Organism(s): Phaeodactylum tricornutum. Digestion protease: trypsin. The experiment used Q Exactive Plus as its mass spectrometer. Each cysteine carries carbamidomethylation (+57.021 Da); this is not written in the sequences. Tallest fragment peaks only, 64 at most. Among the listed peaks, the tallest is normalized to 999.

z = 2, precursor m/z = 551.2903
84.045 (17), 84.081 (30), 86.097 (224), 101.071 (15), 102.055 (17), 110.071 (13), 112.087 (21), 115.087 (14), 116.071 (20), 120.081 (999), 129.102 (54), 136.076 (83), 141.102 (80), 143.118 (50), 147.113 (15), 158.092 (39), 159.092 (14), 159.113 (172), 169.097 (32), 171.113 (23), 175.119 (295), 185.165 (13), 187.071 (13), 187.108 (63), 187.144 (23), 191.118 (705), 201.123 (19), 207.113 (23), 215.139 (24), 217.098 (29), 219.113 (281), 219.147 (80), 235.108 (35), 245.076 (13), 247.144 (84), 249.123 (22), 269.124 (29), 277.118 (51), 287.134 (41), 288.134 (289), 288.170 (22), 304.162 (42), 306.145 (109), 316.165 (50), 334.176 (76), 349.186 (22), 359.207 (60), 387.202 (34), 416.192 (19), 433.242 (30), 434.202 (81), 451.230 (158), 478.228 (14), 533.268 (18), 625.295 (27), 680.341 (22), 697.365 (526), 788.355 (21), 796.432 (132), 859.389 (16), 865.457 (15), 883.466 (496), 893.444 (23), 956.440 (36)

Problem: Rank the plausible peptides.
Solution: AFSVFVFER - almost certain

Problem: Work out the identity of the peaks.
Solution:
imm. E-H2O: 84.045
imm. E: 102.055
imm. R-NH3: 112.087
imm. F: 120.081
y1-NH3: 158.092
int SV-CO: 159.113
int SV-H2O: 169.097
y1: 175.119
int SV: 187.108
a2: 191.118
int FS-CO: 207.113
int FS-H2O: 217.098
b2: 219.113
int VF-CO: 219.147
int FS: 235.108
int VF: 247.144
int FE-CO: 249.123
int FE: 277.118
y2-NH3: 287.134
b3-H2O: 288.134
y2: 304.162
b3: 306.145
int FSV-H2O: 316.165
int FSV: 334.176
y5(2+): 349.186
b4-H2O: 387.202
int SVFV: 433.242
y3-NH3: 434.202
y3: 451.230
y4-NH3: 533.268
y5-NH3: 680.341
y5: 697.365
y6: 796.432
y7-H2O: 865.457
y7: 883.466
Likely co-fragmented peptide: AVDELGLPAYFESSR, charge 3, m/z 551.94; its peaks: b2 171.113, y4 478.228, y5 625.295, y6 788.355, y7 859.389, y8 956.440